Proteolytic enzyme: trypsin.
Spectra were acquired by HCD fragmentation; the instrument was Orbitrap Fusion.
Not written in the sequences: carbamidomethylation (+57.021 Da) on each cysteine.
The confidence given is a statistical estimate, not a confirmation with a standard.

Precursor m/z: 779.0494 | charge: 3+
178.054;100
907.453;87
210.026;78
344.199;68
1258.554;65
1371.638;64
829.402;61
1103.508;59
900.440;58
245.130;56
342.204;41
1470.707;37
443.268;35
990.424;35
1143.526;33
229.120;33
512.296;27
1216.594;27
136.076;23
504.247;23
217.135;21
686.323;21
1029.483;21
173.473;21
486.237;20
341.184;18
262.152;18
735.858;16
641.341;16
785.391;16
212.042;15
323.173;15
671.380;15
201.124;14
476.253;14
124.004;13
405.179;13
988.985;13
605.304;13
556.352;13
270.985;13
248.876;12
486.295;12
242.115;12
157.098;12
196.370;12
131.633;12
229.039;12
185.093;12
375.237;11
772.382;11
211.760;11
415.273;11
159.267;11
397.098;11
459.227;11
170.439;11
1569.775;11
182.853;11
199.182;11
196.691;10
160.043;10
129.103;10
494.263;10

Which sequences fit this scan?
VGTTYPFVVLDNEAGMEHLSR - 99%

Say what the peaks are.
y16++ (907.453), int(PFV) (344.199), y11 (1258.554), y12 (1371.638), y7 (829.402), y8 (900.440), int(PF) (245.130), y13 (1470.707), int(PFVV) (443.268), y10 (1143.526), y4 (512.296), immonium Y (136.076), b5-H2O (504.247), int(PF-CO) (217.135), y12++ (686.323), y9 (1029.483), b4-H2O (341.184), y2 (262.152), y13++ (735.858), y5 (641.341), y14++ (785.391), int(PFVVLD) (671.380), int(LS) (201.124), y17++ (988.985), int(PFVVL) (556.352), b2 (157.098), y3 (375.237), y6 (772.382), y14 (1569.775), a2 (129.103)
Likely interfering peptide: DLLIINDDCPELK, charge 2, m/z 779.40; its peaks: b2 (229.120), b3 (342.204), y4 (486.295), y8 (990.424), y9 (1103.508), y10 (1216.594)